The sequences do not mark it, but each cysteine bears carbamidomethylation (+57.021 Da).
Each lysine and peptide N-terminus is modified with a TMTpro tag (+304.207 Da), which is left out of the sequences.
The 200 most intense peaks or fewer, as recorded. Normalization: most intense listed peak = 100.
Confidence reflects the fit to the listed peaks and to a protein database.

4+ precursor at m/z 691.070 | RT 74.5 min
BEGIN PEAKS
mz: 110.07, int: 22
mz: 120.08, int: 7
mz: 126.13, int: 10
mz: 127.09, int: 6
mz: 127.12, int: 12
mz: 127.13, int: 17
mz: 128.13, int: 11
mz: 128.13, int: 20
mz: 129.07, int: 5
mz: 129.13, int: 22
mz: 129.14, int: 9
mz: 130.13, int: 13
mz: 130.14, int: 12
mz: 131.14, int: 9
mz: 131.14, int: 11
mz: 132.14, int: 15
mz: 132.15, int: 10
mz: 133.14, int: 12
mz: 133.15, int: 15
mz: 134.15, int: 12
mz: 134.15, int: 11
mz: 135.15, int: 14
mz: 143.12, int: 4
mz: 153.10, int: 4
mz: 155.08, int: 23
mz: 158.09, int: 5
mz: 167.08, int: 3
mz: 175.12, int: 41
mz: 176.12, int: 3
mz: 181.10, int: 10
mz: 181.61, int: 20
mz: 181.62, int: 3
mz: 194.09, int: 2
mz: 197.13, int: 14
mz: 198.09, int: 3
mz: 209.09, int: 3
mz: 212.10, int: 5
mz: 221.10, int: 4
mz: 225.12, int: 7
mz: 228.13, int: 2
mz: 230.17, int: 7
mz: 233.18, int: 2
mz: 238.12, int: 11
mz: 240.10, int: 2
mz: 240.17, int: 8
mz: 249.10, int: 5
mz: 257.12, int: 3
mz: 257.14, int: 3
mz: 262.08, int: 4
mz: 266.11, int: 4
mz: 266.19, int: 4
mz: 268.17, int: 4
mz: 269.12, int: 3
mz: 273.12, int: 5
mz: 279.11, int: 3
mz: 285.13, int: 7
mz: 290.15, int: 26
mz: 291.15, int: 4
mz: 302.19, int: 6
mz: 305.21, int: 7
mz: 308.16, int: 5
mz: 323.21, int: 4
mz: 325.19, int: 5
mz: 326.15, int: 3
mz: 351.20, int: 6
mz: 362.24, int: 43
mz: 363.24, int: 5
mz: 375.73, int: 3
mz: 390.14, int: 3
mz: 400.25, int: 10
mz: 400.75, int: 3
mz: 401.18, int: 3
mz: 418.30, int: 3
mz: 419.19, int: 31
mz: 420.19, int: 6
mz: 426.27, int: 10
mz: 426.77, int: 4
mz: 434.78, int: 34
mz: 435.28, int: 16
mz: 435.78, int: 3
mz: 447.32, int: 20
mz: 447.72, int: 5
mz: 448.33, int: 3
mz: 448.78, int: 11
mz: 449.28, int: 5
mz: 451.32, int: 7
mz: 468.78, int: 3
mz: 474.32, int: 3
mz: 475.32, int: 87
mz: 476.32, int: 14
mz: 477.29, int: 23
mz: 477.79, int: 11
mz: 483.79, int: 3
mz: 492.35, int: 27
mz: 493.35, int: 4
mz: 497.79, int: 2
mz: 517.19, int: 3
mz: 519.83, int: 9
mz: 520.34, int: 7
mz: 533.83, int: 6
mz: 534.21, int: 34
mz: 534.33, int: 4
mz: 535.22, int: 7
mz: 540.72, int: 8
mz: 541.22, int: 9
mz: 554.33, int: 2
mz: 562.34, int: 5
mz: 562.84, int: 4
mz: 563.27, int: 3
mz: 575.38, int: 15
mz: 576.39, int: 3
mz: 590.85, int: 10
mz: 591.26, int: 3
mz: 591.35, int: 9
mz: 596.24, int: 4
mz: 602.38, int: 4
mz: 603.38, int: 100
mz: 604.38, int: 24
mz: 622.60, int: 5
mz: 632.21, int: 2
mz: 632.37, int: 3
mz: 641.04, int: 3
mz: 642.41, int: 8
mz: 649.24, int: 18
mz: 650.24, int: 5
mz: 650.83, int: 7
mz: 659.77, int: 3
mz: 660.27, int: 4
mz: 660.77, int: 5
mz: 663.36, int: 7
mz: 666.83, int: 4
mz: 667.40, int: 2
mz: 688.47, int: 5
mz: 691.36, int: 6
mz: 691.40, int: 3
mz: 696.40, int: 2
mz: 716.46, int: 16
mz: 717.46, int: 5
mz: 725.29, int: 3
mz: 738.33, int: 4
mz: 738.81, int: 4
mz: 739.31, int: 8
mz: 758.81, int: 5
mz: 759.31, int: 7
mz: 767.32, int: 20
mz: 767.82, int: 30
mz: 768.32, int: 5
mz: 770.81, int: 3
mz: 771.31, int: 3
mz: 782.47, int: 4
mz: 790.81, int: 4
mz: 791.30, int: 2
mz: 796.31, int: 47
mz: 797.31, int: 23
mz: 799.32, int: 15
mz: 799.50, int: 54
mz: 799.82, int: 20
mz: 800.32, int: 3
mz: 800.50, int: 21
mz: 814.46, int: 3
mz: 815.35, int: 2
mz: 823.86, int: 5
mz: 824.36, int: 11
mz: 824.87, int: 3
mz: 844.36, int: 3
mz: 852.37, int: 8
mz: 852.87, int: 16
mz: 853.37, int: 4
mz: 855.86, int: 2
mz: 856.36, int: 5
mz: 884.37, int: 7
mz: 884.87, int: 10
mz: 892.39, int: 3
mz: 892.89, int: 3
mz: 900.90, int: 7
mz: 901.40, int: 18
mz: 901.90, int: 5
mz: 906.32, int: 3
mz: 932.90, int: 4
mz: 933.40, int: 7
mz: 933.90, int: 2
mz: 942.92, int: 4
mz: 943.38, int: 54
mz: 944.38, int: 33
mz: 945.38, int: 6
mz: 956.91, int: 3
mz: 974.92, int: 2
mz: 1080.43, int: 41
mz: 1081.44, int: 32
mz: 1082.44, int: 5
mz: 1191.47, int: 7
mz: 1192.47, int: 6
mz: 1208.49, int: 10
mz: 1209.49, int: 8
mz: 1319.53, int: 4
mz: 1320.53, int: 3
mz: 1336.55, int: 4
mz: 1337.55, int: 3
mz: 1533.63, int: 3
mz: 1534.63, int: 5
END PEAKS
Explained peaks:
175.12  y1 +R
290.15  y2 +D
419.19  y3 +E
534.21  y4 +D
649.24  y5 +D
796.31  y6 +F
943.38  y7 +F
1080.43  y8 +H
540.72  y8²⁺
1208.49  y9 +Q
1336.55  y10 +Q
770.81  y12²⁺ +GM(ox)
799.32  y13²⁺ +G
855.86  y14²⁺ +I
884.37  y15²⁺ +G
932.90  y16²⁺ +P
362.24  b1 +G
475.32  b2 +L
603.38  b3 +Q
716.46  b4 +L
158.09  y1-NH3
273.12  y2-NH3
401.18  y3-H2O
517.19  y4-NH3
632.21  y5-NH3
390.14  y6-NH3²⁺
1191.47  y9-NH3
1319.53  y10-NH3
659.77  y10-H2O²⁺
660.27  y10-NH3²⁺
738.81  y12-CH4SO²⁺
1533.63  y13-CH4SO
767.32  y13-CH4SO²⁺
790.81  y13-NH3²⁺
823.86  y14-CH4SO²⁺
852.37  y15-CH4SO²⁺
900.90  y16-CH4SO²⁺
799.50  b5-H3PO4
447.32  a2
575.38  a3
688.47  a4
127.09  internal PG-CO
155.08  internal PG
228.13  internal GIG
257.12  internal QQ
257.14  internal HF-CO
262.08  internal GGM(ox)
268.17  internal PGI
285.13  internal HF
325.19  internal PGIG
110.07  H immonium
120.08  F immonium
305.21  intact tag
126.13  tag reporter
127.12  tag reporter
127.13  tag reporter
128.13  tag reporter
128.13  tag reporter
129.13  tag reporter
129.14  tag reporter
130.13  tag reporter
130.14  tag reporter
131.14  tag reporter
131.14  tag reporter
132.14  tag reporter
132.15  tag reporter
133.14  tag reporter
133.15  tag reporter
134.15  tag reporter
134.15  tag reporter
135.15  tag reporter
176.12  y1 iso1
291.15  y2 iso1
363.24  b1 iso1
420.19  y3 iso1
448.33  a2 iso1
476.32  b2 iso1
535.22  y4 iso1
541.22  y8²⁺ iso1
576.39  a3 iso1
604.38  b3 iso1
650.24  y5 iso1
660.77  y10-NH3²⁺ iso1
717.46  b4 iso1
767.82  y13-CH4SO²⁺ iso1
768.32  y13-CH4SO²⁺ iso2
771.31  y12²⁺ iso1
791.30  y13-NH3²⁺ iso1
797.31  y6 iso1
799.82  y13²⁺ iso1
800.32  y13²⁺ iso2
800.50  b5-H3PO4 iso1
884.87  y15²⁺ iso1
933.40  y16²⁺ iso1
933.90  y16²⁺ iso2
944.38  y7 iso1
945.38  y7 iso2
1081.44  y8 iso1
1082.44  y8 iso2
1192.47  y9-NH3 iso1
1209.49  y9 iso1
1320.53  y10-NH3 iso1
1337.55  y10 iso1
1534.63  y13-CH4SO iso1
Match: GLQLT(ph)PGIGGM(ox)QQHFFDDEDR, firm, 99%
Explained intensity: 71%; Backbone bonds with an ion: 19 of 20; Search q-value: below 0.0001; Protein match: Nucleoprotein TPR (TPR, P12270); Taxon: Homo sapiens

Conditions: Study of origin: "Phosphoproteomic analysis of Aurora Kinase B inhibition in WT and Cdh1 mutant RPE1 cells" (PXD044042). The sample is from Homo sapiens. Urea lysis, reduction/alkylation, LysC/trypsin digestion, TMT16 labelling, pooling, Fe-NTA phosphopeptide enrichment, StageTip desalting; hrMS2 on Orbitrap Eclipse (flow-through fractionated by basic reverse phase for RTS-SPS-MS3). Sample conditions: strain: RPE1; material: cells; tmt mix: wild type and Cdh1 mutant, barasertib and untreated. Digested with trypsin. MS instrument: Orbitrap Eclipse | fragmentation: HCD.